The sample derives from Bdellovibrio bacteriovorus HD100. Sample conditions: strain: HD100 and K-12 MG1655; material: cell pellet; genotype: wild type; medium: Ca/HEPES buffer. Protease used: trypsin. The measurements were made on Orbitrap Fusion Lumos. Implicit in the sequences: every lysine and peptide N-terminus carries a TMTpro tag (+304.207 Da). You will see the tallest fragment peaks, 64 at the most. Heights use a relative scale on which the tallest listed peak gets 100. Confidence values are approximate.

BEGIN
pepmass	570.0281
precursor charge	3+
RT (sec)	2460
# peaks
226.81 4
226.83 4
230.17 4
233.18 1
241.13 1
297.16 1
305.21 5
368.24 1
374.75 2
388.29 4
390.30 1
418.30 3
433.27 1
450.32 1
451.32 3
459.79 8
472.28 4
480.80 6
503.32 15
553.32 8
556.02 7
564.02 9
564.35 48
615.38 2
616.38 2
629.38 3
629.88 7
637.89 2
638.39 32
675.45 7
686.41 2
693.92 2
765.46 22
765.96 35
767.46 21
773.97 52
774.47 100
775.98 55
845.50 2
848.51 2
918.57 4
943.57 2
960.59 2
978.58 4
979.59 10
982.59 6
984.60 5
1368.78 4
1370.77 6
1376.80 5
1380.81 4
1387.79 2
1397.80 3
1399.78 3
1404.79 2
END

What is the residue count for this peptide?
Its length is 9 residues.

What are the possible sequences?
IRETRPLSK 90%

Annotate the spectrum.
305.21: tag ion | 374.75: y_4^2 | 390.30: a_1 | 418.30: b_1 | 451.32: y_1 | 472.28: b_5-NH3^2 | 480.80: b_5^2 | 503.32: y_6^2 | 564.02: prec-H2O^3 | 564.35: prec-NH3^3 | 629.38: b_8^2 | 675.45: a_3 | 686.41: b_3-NH3 | 943.57: b_5-NH3 | 960.59: b_5

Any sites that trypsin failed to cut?
Yes, 1; the enzyme did not cut after R2.

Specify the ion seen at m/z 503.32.
The ion observed at m/z 503.32 is y_6^2. It represents the last 6 residues (TRPLSK), charge 2+.